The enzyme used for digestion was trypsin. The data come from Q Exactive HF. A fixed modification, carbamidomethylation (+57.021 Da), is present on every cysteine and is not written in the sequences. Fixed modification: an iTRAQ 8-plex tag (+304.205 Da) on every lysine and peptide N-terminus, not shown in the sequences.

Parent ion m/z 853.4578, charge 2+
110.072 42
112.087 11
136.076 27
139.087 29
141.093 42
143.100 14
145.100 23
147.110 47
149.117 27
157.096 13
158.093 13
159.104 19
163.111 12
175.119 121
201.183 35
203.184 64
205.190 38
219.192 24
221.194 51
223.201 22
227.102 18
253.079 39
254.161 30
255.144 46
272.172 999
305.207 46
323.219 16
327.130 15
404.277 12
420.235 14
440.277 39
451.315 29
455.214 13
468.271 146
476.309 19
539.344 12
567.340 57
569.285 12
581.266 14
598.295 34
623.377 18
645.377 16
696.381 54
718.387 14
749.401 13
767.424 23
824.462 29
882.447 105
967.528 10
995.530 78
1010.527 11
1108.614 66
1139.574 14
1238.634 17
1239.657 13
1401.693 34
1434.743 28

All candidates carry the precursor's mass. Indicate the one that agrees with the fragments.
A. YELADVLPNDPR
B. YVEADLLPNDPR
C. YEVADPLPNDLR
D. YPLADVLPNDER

YVEADLLPNDPR, listed as B. How many b and y ions does each candidate match? 8 for A, 15 for B, 8 for C and 3 for D.

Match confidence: 99%
Peak labels: {"112.09": "immonium R-NH3", "136.08": "immonium Y", "158.09": "y1-NH3", "175.12": "y1", "254.16": "y2-H2O", "255.14": "y2-NH3", "272.17": "y2", "327.13": "int PND", "440.28": "a1", "468.27": "b1", "539.34": "a2", "567.34": "b2", "581.27": "y5-NH3", "598.30": "y5", "696.38": "b3", "767.42": "b4", "824.46": "y7", "882.45": "b5", "995.53": "b6", "1010.53": "y9", "1108.61": "b7", "1139.57": "y10", "1238.63": "y11", "1434.74": "b10"}